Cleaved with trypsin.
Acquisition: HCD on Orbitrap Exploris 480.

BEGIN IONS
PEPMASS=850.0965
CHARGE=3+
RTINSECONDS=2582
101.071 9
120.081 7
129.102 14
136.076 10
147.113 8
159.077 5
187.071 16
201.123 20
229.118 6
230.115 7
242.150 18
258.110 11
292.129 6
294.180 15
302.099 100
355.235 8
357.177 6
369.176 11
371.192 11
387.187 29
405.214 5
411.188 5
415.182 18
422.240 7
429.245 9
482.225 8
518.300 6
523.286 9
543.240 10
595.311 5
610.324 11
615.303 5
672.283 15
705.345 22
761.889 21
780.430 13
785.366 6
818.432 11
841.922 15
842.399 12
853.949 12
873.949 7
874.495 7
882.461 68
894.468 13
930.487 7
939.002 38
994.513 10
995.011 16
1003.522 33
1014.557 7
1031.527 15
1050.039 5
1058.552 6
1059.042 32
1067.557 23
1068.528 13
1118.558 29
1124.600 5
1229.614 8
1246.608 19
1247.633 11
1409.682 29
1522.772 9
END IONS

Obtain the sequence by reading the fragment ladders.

The precursor m/z of 850.0965 at charge 3+ translates to a neutral mass of 2547.268 Da.

y series | from C-terminus | start H2O + H+ (19.018):
y1 147.113: +128.095 = K
y2 294.180: +147.067 = F
y3 422.240: +128.060 = Q
y4 523.286: +101.046 = T
y5 610.324: +87.038 = S
y7 780.430: +170.106 = a gap, perhaps A + V, or G + L/I
y8 894.468: +114.038 = N
y9 1031.527: +137.059 = H
y10 1118.558: +87.031 = S
y11 1246.608: +128.050 = Q
y12 1409.682: +163.074 = Y
y13 1522.772: +113.090 = L/I
Going from the last y ion to the whole peptide (MH+): 1025.50 = a gap (residues unknown)

b ions read from the N-terminal end; the starting point is a proton (1.007):
b ion 187.071: +186.064 = a gap, perhaps W, or A + D, or E + G
b ion 302.099: +115.028 = D
b ion 415.182: +113.083 = L/I
b ion 543.240: +128.058 = Q
b ion 672.283: +129.043 = E
b ion 785.366: +113.083 = L/I
b ion 842.399: +57.033 = G

The complement of y 1522.772 lies 184.11 from b 842.399: a gap, perhaps A + L/I

So far the sequence reads [gap 186.064]DLQELG[gap 184.11]LYQSHN[gap 170.106]STQFK, with masses in place of the unread parts. Read L as L or I.

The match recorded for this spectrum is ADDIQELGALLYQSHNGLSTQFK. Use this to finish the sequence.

- AD: calculated 186.064, observed 186.064
- AL: calculated 184.121, observed 184.11
- GL: calculated 170.106, observed 170.106
Peptide mass: 2547.261 Da (calculated).

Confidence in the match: 99%
Assigned peaks: 302.10 (b3) | 882.46 (y16 2+) | 939.00 (y17 2+) | 1003.52 (y18 2+) | 1059.04 (y19-NH3 2+) | 1118.56 (y10) | 1409.68 (y12) | 387.19 (a4) | 1067.56 (y19 2+) | 705.35 (y12 2+) | 761.89 (y13 2+) | 201.12 (int LS) | 1246.61 (y11) | 242.15 (int IQ) | 415.18 (b4) | 187.07 (b2) | 995.01 (y18-NH3 2+) | 672.28 (b6) | 1031.53 (y9) | 294.18 (y2) | 129.10 (y1-H2O) | 894.47 (y8) | 780.43 (y7) | 842.40 (b8) | 853.95 (y15 2+) | 610.32 (y5) | 818.43 (y14 2+) | 371.19 (int IQE) | 258.11 (int QE) | 543.24 (b5) | 994.51 (y18-H2O 2+) | 136.08 (immonium Y) | 1522.77 (y13) | 101.07 (immonium Q) | 523.29 (y4) | 147.11 (y1) | 355.24 (int LGAL) | 422.24 (y3) | 930.49 (y17-NH3 2+) | 873.95 (y16-NH3 2+) | 120.08 (immonium F) | 230.12 (int TQ) | 357.18 (int DIQ) | 292.13 (int YQ) | 518.30 (int LLYQ) | 1058.55 (y19-H2O 2+) | 785.37 (b7) | 229.12 (int DI) | 615.30 (y11-NH3 2+) | 405.21 (y3-NH3) | 159.08 (a2)